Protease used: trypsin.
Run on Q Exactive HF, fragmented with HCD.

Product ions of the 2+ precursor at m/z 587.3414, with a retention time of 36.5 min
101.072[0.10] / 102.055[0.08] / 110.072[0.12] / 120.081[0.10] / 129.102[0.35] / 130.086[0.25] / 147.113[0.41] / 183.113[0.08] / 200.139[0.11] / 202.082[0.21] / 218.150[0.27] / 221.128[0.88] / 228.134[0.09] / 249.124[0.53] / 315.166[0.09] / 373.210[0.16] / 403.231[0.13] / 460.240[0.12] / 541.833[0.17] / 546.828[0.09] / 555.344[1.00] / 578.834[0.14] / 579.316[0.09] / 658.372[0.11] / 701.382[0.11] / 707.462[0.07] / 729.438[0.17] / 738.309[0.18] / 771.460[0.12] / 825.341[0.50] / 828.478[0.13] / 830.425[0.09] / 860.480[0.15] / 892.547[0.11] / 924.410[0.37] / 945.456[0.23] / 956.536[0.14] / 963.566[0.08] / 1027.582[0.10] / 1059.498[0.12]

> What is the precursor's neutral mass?
1172.668 Da, where the mass equals 2 times (m/z − 1.00728).

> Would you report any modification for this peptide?
Yes, this peptide carries oxidation on M1.

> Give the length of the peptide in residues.
Peptide length = 10 residues.

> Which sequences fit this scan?
M[+15.9949]LRQILGQAK - 99%

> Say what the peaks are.
101.072 immonium Q, 129.102 y(1)-H2O, 130.086 y(1)-NH3, 147.113 y(1), 200.139 y(2)-H2O, 218.150 y(2), 403.231 y(4), 555.344 precursor-CH4SO²⁺, 578.834 precursor-NH3²⁺, 658.372 b(5), 707.462 b(6)-CH4SO, 771.460 b(6), 828.478 b(7), 956.536 b(8), 1027.582 b(9)
Probable second peptide in the scan: LNDELQSPEK (2+, m/z 586.79): 228.134 b(2), 373.210 y(3), 460.240 y(4), 701.382 y(6), 830.425 y(7), 945.456 y(8), 1059.498 y(9)